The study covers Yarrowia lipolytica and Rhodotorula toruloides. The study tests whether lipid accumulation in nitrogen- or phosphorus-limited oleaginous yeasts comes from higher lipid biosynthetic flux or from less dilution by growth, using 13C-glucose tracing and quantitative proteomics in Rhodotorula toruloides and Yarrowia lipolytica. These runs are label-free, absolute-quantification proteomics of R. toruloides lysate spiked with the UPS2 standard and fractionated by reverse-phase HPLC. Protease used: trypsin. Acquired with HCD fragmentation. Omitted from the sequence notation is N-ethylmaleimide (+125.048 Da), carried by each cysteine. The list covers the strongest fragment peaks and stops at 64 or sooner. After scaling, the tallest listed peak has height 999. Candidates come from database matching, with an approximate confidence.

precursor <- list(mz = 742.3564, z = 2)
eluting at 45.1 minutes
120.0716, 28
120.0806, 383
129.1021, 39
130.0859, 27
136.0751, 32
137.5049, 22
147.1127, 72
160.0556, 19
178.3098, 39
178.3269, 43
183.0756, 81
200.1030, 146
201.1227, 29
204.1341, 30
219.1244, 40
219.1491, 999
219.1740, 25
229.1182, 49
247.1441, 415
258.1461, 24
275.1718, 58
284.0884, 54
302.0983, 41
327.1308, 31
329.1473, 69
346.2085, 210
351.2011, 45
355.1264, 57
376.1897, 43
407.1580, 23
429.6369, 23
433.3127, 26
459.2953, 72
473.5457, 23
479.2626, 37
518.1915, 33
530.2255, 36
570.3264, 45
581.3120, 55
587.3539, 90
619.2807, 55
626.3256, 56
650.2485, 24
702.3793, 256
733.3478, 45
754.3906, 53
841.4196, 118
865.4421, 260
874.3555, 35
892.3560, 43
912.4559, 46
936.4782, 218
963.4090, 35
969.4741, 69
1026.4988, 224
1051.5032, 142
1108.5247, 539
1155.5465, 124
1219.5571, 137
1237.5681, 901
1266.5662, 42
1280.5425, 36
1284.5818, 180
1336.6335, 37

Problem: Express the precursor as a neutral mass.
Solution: 1482.698 Da; that is (m/z − 1.00728) times 2.

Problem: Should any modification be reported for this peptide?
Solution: No modifications to list.

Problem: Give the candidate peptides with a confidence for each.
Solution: FVEGDAYDQIAQK
Match confidence: firm, 99%
Next best: none close

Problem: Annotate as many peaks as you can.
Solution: 147.1127 = y1+; 275.1718 = y2+; 346.2085 = y3+; 459.2953 = y4+; 587.3539 = y5+; 702.3793 = y6+; 865.4421 = y7+; 936.4782 = y8+; 1051.5032 = y9+; 1108.5247 = y10+; 1237.5681 = y11+; 1336.6335 = y12+; 247.1441 = b2+; 376.1897 = b3+; 129.1021 = y1-H2O+; 130.0859 = y1-NH3+; 258.1461 = y2-NH3+; 570.3264 = y5-NH3+; 1219.5571 = y11-H2O+; 530.2255 = b5-H2O+; 219.1491 = a2+; 733.3478 = precursor-H2O++; 201.1227 = VE-CO internal; 229.1182 = VE internal; 284.0884 = EGD-H2O internal; 302.0983 = EGD internal; 407.1580 = YDQ internal; 120.0806 = immonium F; 136.0751 = immonium Y
Another precursor seems to contribute: AQEEGGASGAFQFGK/2 at m/z 742.34, with 200.1030 = b2+; 204.1341 = y2+; 329.1473 = b3+; 351.2011 = y3+; 479.2626 = y4+; 626.3256 = y5+; 754.3906 = y7+; 841.4196 = y8+; 912.4559 = y9+; 969.4741 = y10+; 1026.4988 = y11+; 1155.5465 = y12+; 1284.5818 = y13+